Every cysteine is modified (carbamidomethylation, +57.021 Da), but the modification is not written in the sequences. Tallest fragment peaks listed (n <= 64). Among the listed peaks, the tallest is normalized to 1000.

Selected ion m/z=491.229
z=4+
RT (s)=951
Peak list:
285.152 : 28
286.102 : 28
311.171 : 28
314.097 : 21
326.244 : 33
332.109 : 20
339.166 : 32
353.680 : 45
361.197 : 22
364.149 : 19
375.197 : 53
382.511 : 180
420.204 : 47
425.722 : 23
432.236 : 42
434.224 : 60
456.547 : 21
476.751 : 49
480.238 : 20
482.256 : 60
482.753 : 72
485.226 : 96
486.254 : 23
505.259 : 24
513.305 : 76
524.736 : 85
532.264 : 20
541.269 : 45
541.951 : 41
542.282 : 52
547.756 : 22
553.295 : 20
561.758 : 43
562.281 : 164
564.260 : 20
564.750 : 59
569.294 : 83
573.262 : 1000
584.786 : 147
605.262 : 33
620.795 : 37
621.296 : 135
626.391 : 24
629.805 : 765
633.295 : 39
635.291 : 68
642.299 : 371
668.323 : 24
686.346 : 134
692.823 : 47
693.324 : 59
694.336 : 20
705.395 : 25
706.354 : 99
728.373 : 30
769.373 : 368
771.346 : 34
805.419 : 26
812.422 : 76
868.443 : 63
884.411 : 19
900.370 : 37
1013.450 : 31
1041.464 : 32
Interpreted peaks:
- y4, 434.224
- y5, 505.259
- y6, 562.281
- y7, 693.324
- b9²⁺, 561.758
- b10²⁺, 635.291
Ranking:
1) VEKDTDRDYFMGASEAK | 90%
Mods: none; Elemental formula: C83H128N22O31S; Explained intensity: 8%; Cleavages seen: 5 of 16; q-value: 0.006; Species: Myxococcus xanthus; Neutral mass: 1960.887 Da; Order taken from the database: V1-Y9, S14-K17

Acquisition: Sample origin: Myxococcus xanthus DK 1622. Experimental condition: strain: DK1622 background; material: cells. Digestion protease: trypsin. The mass spectrometer used was Orbitrap Exploris 480, with HCD as the fragmentation method.